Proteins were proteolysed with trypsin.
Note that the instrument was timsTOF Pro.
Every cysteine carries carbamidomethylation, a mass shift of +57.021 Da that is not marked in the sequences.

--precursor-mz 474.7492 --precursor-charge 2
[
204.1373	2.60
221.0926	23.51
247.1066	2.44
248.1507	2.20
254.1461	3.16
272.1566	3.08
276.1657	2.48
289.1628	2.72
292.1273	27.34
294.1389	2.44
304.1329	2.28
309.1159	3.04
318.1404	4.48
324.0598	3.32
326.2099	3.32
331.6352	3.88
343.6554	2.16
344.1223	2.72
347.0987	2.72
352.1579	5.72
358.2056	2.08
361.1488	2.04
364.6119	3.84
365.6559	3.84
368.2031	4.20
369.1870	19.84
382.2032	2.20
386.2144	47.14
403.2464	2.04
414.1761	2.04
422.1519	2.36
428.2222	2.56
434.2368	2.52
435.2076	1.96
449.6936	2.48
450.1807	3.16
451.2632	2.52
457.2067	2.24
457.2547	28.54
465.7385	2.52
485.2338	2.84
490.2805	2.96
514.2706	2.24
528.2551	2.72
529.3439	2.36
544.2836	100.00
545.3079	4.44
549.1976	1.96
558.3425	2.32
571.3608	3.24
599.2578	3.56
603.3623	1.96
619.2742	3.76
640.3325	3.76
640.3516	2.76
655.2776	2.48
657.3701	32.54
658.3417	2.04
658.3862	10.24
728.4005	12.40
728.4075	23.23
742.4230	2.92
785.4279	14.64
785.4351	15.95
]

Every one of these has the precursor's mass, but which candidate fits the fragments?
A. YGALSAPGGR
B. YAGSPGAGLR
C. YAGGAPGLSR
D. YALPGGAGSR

Choice A, YGALSAPGGR.

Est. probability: 0.99
Interpreted peaks: 289.1628 -> y3 +GGR; 386.2144 -> y4 +P; 457.2547 -> y5 +A; 544.2836 -> y6 +S; 657.3701 -> y7 +L; 728.4075 -> y8 +A; 785.4279 -> y9 +G; 221.0926 -> b2 +YG; 292.1273 -> b3 +A; 368.2031 -> y4-H2O; 369.1870 -> y4-NH3